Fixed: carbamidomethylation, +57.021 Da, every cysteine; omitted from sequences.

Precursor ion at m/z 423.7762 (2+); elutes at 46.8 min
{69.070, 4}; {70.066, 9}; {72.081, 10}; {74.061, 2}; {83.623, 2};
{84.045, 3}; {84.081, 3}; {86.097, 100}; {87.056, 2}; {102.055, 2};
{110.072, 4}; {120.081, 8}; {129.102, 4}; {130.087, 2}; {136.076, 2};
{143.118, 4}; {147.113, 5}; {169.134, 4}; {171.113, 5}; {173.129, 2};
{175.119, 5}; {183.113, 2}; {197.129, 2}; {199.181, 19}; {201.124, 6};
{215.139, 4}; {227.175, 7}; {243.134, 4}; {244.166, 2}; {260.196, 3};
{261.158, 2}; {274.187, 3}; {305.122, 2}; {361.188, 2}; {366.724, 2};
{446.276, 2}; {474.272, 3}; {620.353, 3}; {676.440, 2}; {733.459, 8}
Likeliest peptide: NFVLLLK (confidence 30%) / LVNFILK (confidence 15%) / LVNFLIK (confidence 15%)
Peak assignments, taking the likeliest candidate: {"immonium L/I": 86.10, "int(LL-CO)": 199.18, "immonium V": 72.08, "immonium F": 120.08, "int(LL)": 227.18, "y1": 147.11, "y1-H2O": 129.10, "y2": 260.20, "b4": 474.27, "immonium K-NH3": 84.08, "y1-NH3": 130.09, "a1": 87.06, "b3": 361.19, "a4": 446.28}

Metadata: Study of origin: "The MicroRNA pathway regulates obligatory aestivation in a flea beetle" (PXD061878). The origin of the sample is Psylliodes chrysocephalus. Sample details: material: whole body, adult females (pool of 4). The protein sample was treated with trypsin for digestion. The measurements used Q Exactive as the mass spectrometer and HCD for fragmentation.